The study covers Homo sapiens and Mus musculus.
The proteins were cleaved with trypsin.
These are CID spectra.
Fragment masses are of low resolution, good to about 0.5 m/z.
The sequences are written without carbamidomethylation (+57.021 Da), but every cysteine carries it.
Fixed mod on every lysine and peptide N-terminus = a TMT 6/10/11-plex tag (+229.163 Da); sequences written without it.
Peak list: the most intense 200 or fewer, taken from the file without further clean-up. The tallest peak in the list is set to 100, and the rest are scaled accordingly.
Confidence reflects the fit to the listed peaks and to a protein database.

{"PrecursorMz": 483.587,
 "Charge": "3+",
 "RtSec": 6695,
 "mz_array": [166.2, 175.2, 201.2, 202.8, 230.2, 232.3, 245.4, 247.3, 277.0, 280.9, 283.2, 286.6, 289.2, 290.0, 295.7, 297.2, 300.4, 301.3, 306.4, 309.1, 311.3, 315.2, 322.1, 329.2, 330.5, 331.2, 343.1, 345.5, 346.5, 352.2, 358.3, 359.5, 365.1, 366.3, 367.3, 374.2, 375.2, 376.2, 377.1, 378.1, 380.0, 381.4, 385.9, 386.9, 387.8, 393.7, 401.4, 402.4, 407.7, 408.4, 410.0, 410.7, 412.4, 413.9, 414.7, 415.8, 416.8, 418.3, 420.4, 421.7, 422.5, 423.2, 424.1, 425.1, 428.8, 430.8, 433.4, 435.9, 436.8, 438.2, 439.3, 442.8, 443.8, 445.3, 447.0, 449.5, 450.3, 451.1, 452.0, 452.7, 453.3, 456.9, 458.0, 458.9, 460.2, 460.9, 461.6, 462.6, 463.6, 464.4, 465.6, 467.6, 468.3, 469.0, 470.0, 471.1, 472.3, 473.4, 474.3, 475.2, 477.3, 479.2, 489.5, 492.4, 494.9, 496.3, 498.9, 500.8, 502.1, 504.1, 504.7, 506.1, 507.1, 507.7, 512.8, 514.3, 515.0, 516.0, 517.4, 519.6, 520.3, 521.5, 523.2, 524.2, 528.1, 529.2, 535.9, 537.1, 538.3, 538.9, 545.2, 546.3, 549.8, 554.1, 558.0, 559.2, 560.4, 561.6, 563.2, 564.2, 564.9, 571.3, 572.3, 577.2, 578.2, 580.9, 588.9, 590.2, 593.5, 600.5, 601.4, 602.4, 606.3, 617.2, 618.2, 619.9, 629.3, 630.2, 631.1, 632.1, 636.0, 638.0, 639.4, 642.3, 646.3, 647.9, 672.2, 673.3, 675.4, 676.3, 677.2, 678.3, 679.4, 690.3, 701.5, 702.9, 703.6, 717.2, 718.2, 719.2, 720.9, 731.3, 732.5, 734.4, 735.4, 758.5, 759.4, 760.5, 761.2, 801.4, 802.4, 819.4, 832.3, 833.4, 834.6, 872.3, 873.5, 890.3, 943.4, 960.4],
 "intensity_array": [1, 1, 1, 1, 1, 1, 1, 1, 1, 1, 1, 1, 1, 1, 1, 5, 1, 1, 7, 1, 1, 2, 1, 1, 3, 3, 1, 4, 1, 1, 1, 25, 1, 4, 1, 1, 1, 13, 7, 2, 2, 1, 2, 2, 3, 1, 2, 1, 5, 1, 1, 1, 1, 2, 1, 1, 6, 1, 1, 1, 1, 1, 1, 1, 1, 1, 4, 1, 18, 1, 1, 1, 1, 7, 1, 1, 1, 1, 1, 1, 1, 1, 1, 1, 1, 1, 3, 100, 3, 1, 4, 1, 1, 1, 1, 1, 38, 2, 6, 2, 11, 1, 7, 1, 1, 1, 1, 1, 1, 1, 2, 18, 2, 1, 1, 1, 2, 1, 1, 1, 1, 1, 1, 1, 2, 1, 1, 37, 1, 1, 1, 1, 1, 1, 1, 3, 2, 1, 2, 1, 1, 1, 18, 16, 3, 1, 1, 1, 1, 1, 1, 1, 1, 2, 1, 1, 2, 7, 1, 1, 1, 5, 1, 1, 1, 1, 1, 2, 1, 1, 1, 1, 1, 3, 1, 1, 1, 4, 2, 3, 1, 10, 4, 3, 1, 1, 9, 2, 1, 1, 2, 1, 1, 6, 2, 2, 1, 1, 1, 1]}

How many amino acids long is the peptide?
Residues: 11.

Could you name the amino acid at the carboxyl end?
That is arginine (R).

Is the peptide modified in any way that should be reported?
No modifications to list.

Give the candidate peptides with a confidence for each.
PMTAELAEAMR (0.99)

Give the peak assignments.
472.3: b7++
537.1: b8++
436.8: b6++ or y8-H2O++
572.3: b9++
506.1: y4
577.2: y5
731.3: a5
759.4: b5
630.2: b4
690.3: y6
578.2: y5 iso1
507.1: y4 iso1
760.5: b5 iso1
631.1: b4 iso1

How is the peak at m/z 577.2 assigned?
Peak m/z 577.2 -> y5: the last 5 residues (AEAMR), charge 1+.

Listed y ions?
y4, y5 and y6.